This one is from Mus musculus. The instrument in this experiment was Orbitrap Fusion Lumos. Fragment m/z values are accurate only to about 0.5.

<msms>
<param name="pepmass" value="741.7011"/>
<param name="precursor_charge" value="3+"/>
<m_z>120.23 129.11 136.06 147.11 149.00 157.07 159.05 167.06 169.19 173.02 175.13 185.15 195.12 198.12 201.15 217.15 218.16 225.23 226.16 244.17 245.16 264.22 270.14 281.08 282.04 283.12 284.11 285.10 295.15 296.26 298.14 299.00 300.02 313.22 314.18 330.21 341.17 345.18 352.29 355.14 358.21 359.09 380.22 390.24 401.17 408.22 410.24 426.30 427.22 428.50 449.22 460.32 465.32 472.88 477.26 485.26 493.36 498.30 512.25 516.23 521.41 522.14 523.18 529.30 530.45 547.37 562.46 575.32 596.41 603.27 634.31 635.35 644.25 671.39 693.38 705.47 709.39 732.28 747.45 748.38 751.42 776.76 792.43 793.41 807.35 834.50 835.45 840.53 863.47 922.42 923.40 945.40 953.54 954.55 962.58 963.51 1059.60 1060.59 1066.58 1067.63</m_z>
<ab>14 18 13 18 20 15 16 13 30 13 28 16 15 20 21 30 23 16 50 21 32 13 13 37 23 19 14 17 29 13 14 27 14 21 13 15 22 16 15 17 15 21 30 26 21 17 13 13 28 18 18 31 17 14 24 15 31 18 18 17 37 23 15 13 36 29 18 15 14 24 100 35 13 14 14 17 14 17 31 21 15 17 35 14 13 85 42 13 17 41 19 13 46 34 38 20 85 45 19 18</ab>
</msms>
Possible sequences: not identified
Measured neutral mass: 2222.081 Da